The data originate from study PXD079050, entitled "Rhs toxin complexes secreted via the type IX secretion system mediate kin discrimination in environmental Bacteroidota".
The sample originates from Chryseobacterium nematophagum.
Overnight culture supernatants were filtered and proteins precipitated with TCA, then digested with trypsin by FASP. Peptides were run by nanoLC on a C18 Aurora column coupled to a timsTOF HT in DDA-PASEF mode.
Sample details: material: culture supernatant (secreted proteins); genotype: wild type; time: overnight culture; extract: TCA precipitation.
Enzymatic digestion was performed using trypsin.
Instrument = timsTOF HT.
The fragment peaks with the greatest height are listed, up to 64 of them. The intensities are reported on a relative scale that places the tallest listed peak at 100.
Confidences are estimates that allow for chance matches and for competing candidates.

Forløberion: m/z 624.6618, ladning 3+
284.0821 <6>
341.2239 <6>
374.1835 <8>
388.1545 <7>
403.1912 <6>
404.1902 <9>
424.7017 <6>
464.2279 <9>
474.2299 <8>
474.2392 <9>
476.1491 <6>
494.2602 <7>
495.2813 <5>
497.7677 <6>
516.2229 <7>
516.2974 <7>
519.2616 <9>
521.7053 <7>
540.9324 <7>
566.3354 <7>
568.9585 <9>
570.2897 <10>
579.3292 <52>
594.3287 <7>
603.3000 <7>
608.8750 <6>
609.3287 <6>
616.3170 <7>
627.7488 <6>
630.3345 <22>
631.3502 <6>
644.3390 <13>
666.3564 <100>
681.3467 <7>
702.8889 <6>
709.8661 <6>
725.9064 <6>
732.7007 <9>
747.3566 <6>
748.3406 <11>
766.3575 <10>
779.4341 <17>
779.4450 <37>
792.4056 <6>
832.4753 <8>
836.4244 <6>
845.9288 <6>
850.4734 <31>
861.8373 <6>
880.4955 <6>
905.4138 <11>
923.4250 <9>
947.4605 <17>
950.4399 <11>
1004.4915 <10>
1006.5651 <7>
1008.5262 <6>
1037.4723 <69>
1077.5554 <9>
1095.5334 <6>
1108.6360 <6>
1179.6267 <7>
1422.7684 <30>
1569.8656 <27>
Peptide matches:
- GGTSFPFATGVALSTGFVR (0.90)
Modifications: none
Formula: C86H130N22O25
Mass error: +3.1 ppm
Backbone bonds with an ion: 8 of 18
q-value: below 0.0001
Source protein: Gliding motility protein (D1632_13405, A0A3M7LAW6)
Position in protein: 104-122
Neutral mass: 1870.964 Da
Ions assigned:
* 579.3292 = y5
* 666.3564 = y6
* 779.4450 = y7
* 850.4734 = y8
* 1006.5651 = y10
* 1422.7684 = y14
* 1569.8656 = y15
* 923.4250 = b10
* 832.4753 = y8-18
* 495.2813 = y10-17^2+
* 702.8889 = y14-18^2+
* 747.3566 = b8-18
* 905.4138 = b10-18
* 1004.4915 = b11-18